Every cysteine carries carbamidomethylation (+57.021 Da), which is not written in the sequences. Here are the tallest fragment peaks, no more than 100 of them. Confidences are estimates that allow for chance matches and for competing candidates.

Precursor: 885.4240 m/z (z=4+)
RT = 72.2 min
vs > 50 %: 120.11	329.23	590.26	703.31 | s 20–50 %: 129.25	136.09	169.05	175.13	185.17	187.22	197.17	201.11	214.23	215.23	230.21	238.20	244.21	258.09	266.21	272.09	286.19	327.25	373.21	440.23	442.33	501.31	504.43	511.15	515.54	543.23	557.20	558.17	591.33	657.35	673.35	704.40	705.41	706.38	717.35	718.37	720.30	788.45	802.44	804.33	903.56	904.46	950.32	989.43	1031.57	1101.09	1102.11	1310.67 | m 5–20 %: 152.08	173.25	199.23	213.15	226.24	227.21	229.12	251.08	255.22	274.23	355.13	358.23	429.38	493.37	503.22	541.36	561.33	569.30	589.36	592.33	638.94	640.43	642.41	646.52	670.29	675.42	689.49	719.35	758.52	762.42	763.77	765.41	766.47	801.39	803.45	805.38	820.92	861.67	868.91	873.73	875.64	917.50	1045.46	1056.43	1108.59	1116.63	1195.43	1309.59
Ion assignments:
- y1 +R, 175.13
- y2 +P, 272.09
- y4 +CA, 503.22
- y5 +S, 590.26
- y6 +I, 703.31
- y7 +V, 802.44
- y8 +T, 903.56
- y9 +Q, 1031.57
- y11 +DY, 1309.59
- b2 +VN, 214.23
- b3 +L, 327.25
- b4 +I, 440.23
- b14^2, 788.45
- y2-NH3, 255.22
- imm F, 120.11
- imm Y, 136.09
- y5+i, 591.33
- y6+i, 704.40
- y7+i, 803.45
First choice: VNLIGEHTDYNDGFVLPCAIDYQTVISCAPR with an M+1 precursor (confidence 80%); else VNLIGEHTDYN[Deamidated]DGFVLPCAIDYQTVISCAPR (confidence 5%)
From protein: Galactokinase (galK, P0A6T4)
Organism: Escherichia coli
Measured neutral mass: 3537.667 Da (M+1 peak)

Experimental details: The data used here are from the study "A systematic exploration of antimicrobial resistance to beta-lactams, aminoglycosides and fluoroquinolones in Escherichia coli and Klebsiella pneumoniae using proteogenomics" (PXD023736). The material is from Escherichia coli. Experimental condition: material: cell pellet; medium: Mueller-Hinton II broth; time: overnight culture. The proteins underwent trypsin digestion. Measured on Orbitrap Fusion Lumos (HCD). Expect fragment mass errors of up to 0.5 m/z.